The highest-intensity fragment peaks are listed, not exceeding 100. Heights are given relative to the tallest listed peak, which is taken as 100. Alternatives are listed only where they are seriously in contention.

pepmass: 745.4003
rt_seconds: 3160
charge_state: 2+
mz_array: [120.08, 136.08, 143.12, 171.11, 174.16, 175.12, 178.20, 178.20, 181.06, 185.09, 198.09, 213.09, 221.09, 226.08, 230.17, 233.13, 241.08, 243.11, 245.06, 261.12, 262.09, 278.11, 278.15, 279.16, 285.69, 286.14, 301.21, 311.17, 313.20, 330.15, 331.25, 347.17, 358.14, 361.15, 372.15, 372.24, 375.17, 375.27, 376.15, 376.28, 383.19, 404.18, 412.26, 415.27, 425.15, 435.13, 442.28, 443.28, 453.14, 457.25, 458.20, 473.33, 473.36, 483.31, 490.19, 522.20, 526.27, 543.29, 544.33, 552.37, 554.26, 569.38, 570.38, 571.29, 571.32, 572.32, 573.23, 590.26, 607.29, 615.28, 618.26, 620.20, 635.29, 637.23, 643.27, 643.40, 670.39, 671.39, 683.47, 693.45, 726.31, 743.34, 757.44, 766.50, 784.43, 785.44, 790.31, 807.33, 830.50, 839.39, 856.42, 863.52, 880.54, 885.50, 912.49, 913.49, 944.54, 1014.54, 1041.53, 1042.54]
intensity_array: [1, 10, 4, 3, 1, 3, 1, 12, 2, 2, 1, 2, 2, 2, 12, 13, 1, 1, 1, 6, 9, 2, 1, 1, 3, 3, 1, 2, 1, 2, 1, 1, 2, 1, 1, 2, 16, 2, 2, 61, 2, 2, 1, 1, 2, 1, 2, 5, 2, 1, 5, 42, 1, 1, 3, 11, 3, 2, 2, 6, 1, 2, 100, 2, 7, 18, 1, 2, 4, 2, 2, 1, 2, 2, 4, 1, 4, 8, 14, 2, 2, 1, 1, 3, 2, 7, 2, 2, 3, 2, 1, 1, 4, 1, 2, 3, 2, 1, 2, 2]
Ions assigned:
y(1) 376.28
y(2) 473.33
y(3) 570.38
y(4) 683.47
y(5) 830.50
y(6) 944.54
b(2) 171.11
b(3) 286.14
b(4) 383.19
b(7) 807.33
y(3)-18 552.37
y(5)-64 766.50
y(6)-64 880.54
b(6)-17 643.27
b(7)-64 743.34
b(7)-17 790.31
b(8)-64 856.42
a(2) 143.12
int. DP-28 185.09
int. DP 213.09
int. PY-28 233.13
int. PY 261.12
int. NM(ox) 262.09
int. YN 278.11
int. PYN 375.17
int. DPY 376.15
int. YNM(ox) 425.15
int. DPYN 490.19
int. PYNM(ox) 522.20
int. PYNM(ox)L 635.29
imm(Y) 136.08
intact tag 230.17
Likeliest peptide: GLDPYNM(ox)LPPK(tmt)
Probability: 0.99
Modifications: oxidation on M7 and a TMT 6/10/11-plex tag on K11
Molecular formula: C65[13C]4H109N14[15N]O19S
Calculated monoisotopic mass: 1488.7849 Da
Precursor error: +0.7 ppm
Intensity explained: 68%
Backbone bonds with an ion: 9 of 10

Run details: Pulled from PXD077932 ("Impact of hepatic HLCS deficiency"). Taxonomy: Mus musculus. Conditions of this sample: run type: fraction series; material: liver; genotype: Hlcs floxed; time: 24 h fasted; tmt mix: eGFP-injected control and iCre-injected Hlcs liver knockout; fraction: 18. Enzyme: trypsin. Fragmentation was carried out by HCD, with Orbitrap Fusion Lumos as the instrument.